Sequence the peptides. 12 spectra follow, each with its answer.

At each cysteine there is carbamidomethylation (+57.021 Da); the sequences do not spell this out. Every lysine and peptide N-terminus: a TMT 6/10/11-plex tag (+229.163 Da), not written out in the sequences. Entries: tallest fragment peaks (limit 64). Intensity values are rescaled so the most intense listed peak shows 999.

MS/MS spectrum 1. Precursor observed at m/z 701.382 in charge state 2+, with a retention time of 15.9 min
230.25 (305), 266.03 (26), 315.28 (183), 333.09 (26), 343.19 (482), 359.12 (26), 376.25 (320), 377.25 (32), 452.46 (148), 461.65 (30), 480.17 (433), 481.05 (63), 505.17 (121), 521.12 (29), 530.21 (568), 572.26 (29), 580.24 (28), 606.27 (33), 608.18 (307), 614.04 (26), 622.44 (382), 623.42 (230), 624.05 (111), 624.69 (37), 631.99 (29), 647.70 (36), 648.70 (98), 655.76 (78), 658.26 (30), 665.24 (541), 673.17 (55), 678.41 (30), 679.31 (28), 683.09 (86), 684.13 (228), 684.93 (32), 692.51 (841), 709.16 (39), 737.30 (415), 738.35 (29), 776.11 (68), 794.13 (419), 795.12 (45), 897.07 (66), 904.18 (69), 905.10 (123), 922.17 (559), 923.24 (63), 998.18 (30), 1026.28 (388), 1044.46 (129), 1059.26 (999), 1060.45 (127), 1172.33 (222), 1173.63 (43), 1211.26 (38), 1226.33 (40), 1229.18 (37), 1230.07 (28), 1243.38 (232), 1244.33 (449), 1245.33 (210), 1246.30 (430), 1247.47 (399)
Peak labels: [(376.25, "y1"), (505.17, "y2"), (665.24, "y3"), (794.13, "y4"), (922.17, "y5"), (461.65, "y5++"), (1059.26, "y6"), (530.21, "y6++"), (343.19, "b1"), (480.17, "b2"), (608.18, "b3"), (737.30, "b4"), (1026.28, "b6"), (359.12, "y1-NH3"), (776.11, "y4-H2O"), (904.18, "y5-H2O"), (315.28, "a1"), (580.24, "a3"), (452.46, "y5-H2O++ or a2"), (692.51, "precursor-H2O++"), (377.25, "y1 isotope"), (481.05, "b2 isotope"), (738.35, "b4 isotope"), (795.12, "y4 isotope"), (923.24, "y5 isotope"), (1060.45, "y6 isotope")]
Peptide matches: {"LHQECEK": 0.99}

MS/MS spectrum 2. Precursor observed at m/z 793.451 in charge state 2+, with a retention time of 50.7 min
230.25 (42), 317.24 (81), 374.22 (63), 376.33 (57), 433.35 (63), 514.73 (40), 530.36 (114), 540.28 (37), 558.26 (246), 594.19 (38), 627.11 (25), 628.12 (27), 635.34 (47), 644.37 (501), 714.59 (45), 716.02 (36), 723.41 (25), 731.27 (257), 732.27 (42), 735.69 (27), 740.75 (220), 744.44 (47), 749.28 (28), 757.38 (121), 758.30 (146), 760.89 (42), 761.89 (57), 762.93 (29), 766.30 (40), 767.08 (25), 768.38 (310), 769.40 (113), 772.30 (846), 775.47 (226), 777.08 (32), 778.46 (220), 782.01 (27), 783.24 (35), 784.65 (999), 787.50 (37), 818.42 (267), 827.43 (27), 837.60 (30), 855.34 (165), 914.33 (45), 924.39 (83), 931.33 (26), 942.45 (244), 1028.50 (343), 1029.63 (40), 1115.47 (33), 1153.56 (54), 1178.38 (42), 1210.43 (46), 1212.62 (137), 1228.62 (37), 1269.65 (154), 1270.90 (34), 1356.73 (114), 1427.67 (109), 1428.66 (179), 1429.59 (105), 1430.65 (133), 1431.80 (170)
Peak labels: [(376.33, "y1"), (433.35, "y2"), (644.37, "y4"), (731.27, "y5"), (818.42, "y6"), (1028.50, "y8"), (514.73, "y8++"), (1115.47, "y9"), (1212.62, "y10"), (1269.65, "y11"), (635.34, "y11++"), (317.24, "b1"), (374.22, "b2"), (558.26, "b4"), (768.38, "b6"), (855.34, "b7"), (942.45, "b8"), (1153.56, "b10"), (1210.43, "b11"), (540.28, "b4-H2O"), (924.39, "b8-H2O"), (827.43, "a7"), (530.36, "a4 or y3-NH3"), (784.65, "precursor-H2O++"), (732.27, "y5 isotope"), (769.40, "b6 isotope"), (1029.63, "y8 isotope")]
Peptide matches: {"SGPSPLSSPNGK": 0.99}

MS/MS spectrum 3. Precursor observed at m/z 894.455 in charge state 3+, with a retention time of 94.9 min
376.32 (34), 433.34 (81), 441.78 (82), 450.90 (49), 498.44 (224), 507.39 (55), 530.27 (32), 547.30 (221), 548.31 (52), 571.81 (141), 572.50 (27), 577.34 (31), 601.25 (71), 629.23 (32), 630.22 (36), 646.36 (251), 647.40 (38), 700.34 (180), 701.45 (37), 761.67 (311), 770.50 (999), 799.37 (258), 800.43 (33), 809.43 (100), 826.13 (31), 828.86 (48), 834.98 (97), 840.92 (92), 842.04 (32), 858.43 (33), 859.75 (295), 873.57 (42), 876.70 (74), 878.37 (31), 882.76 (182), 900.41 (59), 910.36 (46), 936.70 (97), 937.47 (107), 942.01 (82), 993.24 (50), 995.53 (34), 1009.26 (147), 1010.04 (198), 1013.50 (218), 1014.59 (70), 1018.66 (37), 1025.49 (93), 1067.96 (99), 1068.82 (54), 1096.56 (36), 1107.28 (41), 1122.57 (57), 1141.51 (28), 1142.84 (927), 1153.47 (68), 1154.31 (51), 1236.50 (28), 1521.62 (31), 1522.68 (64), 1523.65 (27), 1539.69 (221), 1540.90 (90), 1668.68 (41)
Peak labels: [(376.32, "y1"), (433.34, "y2"), (547.30, "y3"), (646.36, "y4"), (809.43, "y5"), (910.36, "y6"), (1025.49, "y7"), (1096.56, "y8"), (577.34, "y9++"), (1539.69, "y12"), (770.50, "y12++"), (1668.68, "y13"), (834.98, "y13++"), (942.01, "y15++"), (1141.51, "y19++"), (601.25, "b5"), (799.37, "b7"), (900.41, "b8"), (1013.50, "b9"), (571.81, "b10++"), (828.86, "b15++"), (936.70, "b17++"), (1018.66, "b18++"), (1522.68, "y12-NH3"), (995.53, "b9-H2O"), (700.34, "b6 or b12++"), (761.67, "y12-H2O++ or y12-NH3++"), (548.31, "y3 isotope"), (647.40, "y4 isotope"), (800.43, "b7 isotope"), (1014.59, "b9 isotope"), (1523.65, "y12-NH3 isotope")]
Peptide matches: {"GGGEAVVTLEPCEGADTYVNGK": 0.99}

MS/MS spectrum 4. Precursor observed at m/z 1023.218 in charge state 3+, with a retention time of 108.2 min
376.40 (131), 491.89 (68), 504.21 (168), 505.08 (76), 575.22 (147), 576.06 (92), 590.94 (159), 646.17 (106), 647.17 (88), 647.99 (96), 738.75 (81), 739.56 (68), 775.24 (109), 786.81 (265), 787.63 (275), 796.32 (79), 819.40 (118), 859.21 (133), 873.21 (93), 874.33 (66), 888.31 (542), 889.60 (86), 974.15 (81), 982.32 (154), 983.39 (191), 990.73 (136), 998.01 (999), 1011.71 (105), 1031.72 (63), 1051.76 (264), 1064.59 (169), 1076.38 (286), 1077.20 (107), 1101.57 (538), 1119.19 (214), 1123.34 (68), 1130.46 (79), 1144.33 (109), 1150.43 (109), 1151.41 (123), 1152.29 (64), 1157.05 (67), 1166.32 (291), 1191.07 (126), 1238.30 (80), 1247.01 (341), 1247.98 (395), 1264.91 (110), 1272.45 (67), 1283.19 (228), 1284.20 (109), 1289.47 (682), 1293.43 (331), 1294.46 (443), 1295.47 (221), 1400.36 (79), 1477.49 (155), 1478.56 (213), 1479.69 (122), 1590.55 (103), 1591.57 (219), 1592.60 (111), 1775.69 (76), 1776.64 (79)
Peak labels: [(504.21, "y2"), (575.22, "y3"), (775.24, "y5"), (1477.49, "y11"), (888.31, "y14++"), (873.21, "b6"), (1123.34, "b8"), (1293.43, "b10"), (1590.55, "b13"), (796.32, "b13++"), (982.32, "b16++"), (1247.01, "b21++"), (786.81, "b13-H2O++"), (646.17, "y4 or b4"), (505.08, "y2 isotope")]
Peptide matches: {"SITDNISYGLPTVPFEMVVEAAQK": 0.90}

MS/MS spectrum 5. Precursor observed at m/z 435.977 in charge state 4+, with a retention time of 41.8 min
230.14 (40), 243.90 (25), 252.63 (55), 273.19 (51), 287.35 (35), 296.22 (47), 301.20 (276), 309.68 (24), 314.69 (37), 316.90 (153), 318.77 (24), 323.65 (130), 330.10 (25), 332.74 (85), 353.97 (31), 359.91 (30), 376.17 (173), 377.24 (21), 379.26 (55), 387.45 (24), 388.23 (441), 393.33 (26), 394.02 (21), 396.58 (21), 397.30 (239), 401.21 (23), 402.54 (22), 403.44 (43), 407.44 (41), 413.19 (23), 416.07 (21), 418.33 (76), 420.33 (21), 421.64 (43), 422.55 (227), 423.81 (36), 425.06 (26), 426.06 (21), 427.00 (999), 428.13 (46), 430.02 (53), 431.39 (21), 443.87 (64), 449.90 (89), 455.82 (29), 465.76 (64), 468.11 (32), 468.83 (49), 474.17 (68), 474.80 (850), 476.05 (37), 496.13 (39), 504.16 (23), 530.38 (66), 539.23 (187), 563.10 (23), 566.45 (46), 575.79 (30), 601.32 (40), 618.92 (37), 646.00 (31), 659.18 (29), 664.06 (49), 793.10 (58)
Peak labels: [(376.17, "y1"), (504.16, "y2"), (474.80, "y6++"), (539.23, "y7++"), (476.05, "b2"), (563.10, "b3"), (664.06, "b4"), (793.10, "b5"), (397.30, "b5++"), (388.23, "b5-H2O++"), (377.24, "y1 isotope")]
Peptide matches: {"MDSTEPPYSQK": 0.99}

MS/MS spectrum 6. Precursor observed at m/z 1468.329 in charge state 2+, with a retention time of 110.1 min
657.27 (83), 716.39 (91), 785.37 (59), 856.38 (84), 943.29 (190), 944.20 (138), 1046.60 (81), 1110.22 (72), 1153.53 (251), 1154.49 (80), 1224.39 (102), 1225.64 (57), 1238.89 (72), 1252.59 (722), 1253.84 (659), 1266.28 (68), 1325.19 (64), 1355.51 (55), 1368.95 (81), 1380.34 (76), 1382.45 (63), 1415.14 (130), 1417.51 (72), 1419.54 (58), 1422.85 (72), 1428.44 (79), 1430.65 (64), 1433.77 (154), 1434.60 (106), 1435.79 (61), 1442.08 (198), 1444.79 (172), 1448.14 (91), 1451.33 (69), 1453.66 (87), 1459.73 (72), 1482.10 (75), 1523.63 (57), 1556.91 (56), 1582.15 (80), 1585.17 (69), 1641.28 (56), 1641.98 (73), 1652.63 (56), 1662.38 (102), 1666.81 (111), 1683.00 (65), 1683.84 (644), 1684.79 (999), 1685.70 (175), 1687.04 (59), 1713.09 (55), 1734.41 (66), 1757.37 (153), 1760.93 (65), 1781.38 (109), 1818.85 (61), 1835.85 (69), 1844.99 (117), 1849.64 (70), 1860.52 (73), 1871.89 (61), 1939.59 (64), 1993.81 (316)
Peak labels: [(716.39, "y4"), (1046.60, "y7"), (1683.84, "y14"), (1325.19, "y24++"), (657.27, "b5"), (785.37, "b6"), (856.38, "b7"), (943.29, "b8"), (1153.53, "b10"), (1252.59, "b11"), (1666.81, "y14-NH3"), (1871.89, "b18-H2O"), (944.20, "b8 isotope"), (1154.49, "b10 isotope")]
Peptide matches: {"GIEGAQASPLVPGAGEIINTDNIIK": 0.90}

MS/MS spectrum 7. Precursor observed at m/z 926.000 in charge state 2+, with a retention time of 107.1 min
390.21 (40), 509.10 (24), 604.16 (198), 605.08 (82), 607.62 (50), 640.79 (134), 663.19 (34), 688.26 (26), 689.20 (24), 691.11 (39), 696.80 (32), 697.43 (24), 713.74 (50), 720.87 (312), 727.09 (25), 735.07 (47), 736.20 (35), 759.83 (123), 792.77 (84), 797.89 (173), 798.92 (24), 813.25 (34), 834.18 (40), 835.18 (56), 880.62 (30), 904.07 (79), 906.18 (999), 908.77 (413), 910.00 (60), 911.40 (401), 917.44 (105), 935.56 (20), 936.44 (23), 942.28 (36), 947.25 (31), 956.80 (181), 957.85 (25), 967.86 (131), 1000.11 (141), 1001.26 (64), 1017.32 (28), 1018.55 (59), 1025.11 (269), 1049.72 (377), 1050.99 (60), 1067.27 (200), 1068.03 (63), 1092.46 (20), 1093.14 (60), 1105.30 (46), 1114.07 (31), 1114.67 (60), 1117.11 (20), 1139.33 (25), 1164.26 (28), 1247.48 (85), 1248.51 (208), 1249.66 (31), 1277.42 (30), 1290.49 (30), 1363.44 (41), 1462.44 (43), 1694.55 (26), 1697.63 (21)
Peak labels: [(688.26, "y6"), (509.10, "y9++"), (1247.48, "y11"), (390.21, "b1"), (604.16, "b3"), (735.07, "b4"), (834.18, "b5"), (947.25, "b6"), (1248.51, "a9"), (605.08, "b3 isotope")]
Peptide matches: {"CVDMVISELISTVR": 0.90}

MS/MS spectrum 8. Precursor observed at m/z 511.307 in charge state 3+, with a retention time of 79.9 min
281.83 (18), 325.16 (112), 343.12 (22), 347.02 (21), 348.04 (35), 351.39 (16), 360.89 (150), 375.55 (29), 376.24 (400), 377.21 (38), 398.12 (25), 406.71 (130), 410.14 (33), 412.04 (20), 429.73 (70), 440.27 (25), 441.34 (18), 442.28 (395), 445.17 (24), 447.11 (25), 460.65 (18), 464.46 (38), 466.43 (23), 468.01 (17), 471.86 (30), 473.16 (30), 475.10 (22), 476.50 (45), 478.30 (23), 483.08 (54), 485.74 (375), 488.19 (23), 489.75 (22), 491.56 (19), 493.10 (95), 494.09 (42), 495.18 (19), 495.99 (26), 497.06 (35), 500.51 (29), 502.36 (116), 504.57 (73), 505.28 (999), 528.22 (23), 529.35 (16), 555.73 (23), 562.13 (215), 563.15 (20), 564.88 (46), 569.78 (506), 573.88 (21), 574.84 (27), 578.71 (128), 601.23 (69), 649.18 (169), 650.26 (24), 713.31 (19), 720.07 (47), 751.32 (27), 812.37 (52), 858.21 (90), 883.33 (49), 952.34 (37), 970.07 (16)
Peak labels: [(376.24, "y1"), (562.13, "y2"), (649.18, "y3"), (325.16, "y3++"), (360.89, "y4++"), (410.14, "y5++"), (343.12, "b1"), (713.31, "b4"), (812.37, "b5"), (406.71, "b5++"), (883.33, "b6"), (442.28, "b6++"), (485.74, "b7++"), (578.71, "b8++"), (569.78, "b8-H2O++"), (505.28, "precursor-H2O+++"), (377.21, "y1 isotope"), (563.15, "y2 isotope"), (650.26, "y3 isotope")]
Peptide matches: {"ILPCVASWK": 0.99}

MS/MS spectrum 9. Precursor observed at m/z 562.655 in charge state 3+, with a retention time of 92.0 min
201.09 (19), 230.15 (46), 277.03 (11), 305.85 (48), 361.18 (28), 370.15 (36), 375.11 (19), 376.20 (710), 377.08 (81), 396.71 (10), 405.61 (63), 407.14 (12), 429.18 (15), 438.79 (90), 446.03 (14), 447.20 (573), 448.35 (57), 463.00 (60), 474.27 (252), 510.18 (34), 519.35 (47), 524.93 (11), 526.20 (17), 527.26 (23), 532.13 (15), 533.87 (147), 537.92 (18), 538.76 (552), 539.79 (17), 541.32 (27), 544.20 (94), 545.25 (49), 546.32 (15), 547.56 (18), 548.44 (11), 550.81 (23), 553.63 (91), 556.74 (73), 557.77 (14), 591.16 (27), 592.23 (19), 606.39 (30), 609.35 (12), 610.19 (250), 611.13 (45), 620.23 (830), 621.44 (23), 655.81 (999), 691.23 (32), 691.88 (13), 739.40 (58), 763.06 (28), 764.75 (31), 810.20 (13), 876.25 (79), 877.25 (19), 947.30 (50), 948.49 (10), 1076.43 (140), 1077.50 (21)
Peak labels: [(376.20, "y1"), (447.20, "y2"), (610.19, "y3"), (305.85, "y3++"), (739.40, "y4"), (370.15, "y4++"), (405.61, "y5++"), (876.25, "b6"), (438.79, "b6++"), (947.30, "b7"), (474.27, "b7++"), (1076.43, "b8"), (538.76, "b8++"), (620.23, "b9++"), (655.81, "b10++"), (556.74, "precursor-H2O+++"), (377.08, "y1 isotope"), (448.35, "y2 isotope"), (611.13, "y3 isotope"), (877.25, "b6 isotope"), (948.49, "b7 isotope"), (1077.50, "b8 isotope")]
Peptide matches: {"TLGDFLAEYAK": 0.99}

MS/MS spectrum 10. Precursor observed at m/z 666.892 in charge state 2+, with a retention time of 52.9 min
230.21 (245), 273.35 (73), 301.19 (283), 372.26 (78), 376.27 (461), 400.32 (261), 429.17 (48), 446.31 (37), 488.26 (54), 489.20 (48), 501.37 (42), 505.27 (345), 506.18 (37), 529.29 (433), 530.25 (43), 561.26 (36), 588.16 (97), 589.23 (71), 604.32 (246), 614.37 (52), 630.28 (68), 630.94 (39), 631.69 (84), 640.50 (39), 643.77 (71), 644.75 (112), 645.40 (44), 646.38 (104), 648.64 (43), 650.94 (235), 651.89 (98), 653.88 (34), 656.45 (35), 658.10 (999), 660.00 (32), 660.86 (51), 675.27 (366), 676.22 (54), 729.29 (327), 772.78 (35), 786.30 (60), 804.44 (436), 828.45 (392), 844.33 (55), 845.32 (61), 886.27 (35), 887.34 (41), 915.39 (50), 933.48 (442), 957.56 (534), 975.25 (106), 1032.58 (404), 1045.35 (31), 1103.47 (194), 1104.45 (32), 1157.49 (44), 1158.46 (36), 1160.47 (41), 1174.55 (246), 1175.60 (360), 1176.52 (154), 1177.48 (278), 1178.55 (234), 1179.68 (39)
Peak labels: [(376.27, "y1"), (505.27, "y2"), (604.32, "y3"), (675.27, "y4"), (804.44, "y5"), (933.48, "y6"), (1032.58, "y7"), (301.19, "b1"), (400.32, "b2"), (529.29, "b3"), (729.29, "b5"), (828.45, "b6"), (957.56, "b7"), (488.26, "y2-NH3"), (915.39, "y6-H2O"), (372.26, "a2"), (501.37, "a3"), (658.10, "precursor-H2O++"), (506.18, "y2 isotope"), (530.25, "b3 isotope"), (676.22, "y4 isotope")]
Peptide matches: {"AVEEAVEK": 0.99}

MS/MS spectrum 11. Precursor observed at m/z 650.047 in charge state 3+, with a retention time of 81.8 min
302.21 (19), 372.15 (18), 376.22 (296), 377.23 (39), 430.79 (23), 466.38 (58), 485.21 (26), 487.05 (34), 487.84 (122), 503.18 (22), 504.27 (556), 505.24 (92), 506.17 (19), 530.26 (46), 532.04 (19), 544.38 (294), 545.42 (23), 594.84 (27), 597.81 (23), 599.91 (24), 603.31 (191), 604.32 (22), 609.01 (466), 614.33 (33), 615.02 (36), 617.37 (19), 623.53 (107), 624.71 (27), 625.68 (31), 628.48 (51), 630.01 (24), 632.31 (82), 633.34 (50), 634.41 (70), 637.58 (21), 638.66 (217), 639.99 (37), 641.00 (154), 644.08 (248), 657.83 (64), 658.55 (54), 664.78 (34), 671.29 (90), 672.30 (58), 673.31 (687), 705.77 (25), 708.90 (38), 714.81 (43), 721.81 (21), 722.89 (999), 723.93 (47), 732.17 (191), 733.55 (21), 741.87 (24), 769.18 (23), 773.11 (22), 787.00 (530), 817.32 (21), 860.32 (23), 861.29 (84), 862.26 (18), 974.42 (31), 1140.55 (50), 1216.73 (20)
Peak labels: [(376.22, "y1"), (504.27, "y2"), (603.31, "y3"), (732.17, "y4"), (861.29, "y5"), (741.87, "y11++"), (466.38, "b2"), (860.32, "b6"), (430.79, "b6++"), (544.38, "b8++"), (1216.73, "b9"), (609.01, "b9++"), (673.31, "b10++"), (722.89, "b11++"), (787.00, "b12++"), (641.00, "y9-H2O++"), (632.31, "b4-H2O"), (487.84, "y6++ or b7++"), (644.08, "precursor-H2O+++"), (377.23, "y1 isotope"), (505.24, "y2 isotope"), (604.32, "y3 isotope"), (862.26, "y5 isotope")]
Peptide matches: {"HVPSPLNLEEVQK": 0.99}

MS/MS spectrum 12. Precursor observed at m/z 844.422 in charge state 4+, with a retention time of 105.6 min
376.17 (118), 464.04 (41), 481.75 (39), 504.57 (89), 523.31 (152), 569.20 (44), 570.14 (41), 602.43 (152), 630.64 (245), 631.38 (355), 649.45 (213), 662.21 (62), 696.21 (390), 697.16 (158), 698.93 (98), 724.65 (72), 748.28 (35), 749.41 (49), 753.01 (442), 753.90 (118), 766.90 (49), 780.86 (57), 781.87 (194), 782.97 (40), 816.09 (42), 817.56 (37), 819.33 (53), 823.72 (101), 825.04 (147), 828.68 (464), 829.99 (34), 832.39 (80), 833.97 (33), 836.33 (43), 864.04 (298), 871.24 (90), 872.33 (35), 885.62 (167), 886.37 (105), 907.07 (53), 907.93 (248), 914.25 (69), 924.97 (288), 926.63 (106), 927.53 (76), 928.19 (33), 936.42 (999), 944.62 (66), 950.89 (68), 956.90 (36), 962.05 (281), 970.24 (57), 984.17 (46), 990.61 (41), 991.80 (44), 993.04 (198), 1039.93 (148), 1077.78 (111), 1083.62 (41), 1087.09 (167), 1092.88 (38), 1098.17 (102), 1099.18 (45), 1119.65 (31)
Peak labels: [(376.17, "y1"), (649.45, "y6++"), (698.93, "y7++"), (828.68, "y9++"), (864.04, "y10++"), (907.93, "y11++"), (936.42, "y12++"), (602.43, "b8++"), (753.01, "b11++"), (781.87, "b12++"), (825.04, "b13++"), (1039.93, "b17++"), (1077.78, "y15-H2O++")]
Peptide matches: {"CILCGEQLGMLGSACVVCEDCKK": 0.99}

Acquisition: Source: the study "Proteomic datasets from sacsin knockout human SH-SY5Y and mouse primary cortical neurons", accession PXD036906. Species sampled: Mus musculus. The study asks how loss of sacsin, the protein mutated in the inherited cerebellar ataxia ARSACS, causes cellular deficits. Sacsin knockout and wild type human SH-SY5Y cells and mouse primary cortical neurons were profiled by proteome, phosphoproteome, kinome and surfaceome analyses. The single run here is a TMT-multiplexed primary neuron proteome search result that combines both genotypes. The enzyme used for digestion was trypsin. The technique used to fragment the peptides was CID. Fragments were measured at unit resolution, so match them within 0.5 m/z.